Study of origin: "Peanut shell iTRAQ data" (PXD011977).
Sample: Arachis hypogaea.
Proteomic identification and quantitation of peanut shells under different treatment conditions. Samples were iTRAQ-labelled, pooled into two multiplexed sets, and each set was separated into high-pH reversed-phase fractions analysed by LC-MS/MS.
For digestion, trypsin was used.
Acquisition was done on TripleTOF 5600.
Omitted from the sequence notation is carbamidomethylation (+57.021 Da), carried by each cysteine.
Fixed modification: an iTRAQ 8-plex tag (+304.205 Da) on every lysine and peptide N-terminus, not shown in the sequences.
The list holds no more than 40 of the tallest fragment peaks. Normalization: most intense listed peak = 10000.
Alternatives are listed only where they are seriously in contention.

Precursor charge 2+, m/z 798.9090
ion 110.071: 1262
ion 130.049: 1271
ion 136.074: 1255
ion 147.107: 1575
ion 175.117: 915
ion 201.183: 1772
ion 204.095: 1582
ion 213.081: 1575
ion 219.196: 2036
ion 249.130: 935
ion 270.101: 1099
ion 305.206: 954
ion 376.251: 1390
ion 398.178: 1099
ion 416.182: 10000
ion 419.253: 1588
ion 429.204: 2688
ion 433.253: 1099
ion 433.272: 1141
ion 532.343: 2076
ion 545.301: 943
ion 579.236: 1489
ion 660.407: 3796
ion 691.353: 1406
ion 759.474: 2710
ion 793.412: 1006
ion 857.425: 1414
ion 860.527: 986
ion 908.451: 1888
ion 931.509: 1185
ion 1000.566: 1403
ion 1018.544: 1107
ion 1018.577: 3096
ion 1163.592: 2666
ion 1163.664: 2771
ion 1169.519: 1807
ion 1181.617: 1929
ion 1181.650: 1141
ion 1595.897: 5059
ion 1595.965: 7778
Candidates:
* NLQVTASYPDGQ, 0.99
PTMs: only the fixed ones; Formula: C62[13C]7H109N18[15N]O24; Calculated monoisotopic mass: 1595.8098 Da; Precursor error: -4.0 ppm; Matched intensity: 39%; Bonds covered: 8 of 11; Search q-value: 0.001; Termini: one end was not made by the enzyme
Identified fragments: y2+ at 204.10 | y4+ at 416.18 | y5+ at 579.24 | b1+ at 419.25 | b2+ at 532.34 | b3+ at 660.41 | b4+ at 759.47 | b5+ at 860.53 | b7+ at 1018.58 | b8+ at 1181.65 | y1-NH3+ at 130.05 | b7-H2O+ at 1000.57 | imm(Y) at 136.07